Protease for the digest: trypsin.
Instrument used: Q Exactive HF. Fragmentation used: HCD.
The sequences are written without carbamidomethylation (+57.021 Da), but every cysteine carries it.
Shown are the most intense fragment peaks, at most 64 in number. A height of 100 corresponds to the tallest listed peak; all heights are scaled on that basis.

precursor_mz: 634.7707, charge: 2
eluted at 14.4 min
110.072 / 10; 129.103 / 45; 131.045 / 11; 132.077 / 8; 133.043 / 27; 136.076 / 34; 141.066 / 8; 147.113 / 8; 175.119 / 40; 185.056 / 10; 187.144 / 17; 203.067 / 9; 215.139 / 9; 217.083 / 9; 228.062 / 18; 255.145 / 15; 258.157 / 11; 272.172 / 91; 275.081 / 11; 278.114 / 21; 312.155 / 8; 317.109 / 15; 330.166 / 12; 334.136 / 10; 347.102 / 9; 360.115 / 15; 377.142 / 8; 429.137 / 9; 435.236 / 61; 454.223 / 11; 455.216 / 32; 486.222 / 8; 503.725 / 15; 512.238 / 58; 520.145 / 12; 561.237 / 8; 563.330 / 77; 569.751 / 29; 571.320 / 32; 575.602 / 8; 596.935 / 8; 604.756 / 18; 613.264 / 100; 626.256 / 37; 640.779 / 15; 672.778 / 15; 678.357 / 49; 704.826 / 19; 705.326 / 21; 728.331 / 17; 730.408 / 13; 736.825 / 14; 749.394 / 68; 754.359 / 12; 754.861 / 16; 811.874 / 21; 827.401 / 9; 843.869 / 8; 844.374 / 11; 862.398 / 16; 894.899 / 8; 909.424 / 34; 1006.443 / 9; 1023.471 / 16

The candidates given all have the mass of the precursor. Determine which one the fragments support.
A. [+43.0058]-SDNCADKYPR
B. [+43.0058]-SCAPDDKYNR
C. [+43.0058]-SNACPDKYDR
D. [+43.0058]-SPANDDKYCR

The answer is A. Matches among the b and y ions: 14 for A, 4 for B, 3 for C and 3 for D.

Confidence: highly likely
Assigned peaks:
131.045 → b1
133.043 → imm. C(cam)
136.076 → imm. Y
175.119 → y1
228.062 → b2-H2O
255.145 → y2-NH3
272.172 → y2
275.081 → int. NC
347.102 → int. CAD
360.115 → b3
435.236 → y3
455.216 → y7++
503.725 → y8-NH3++
512.238 → y8++
520.145 → b4
561.237 → y9-NH3++
563.330 → y4
569.751 → y9++
626.256 → p-NH3++
678.357 → y5
749.394 → y6
909.424 → y7
1006.443 → y8-NH3
1023.471 → y8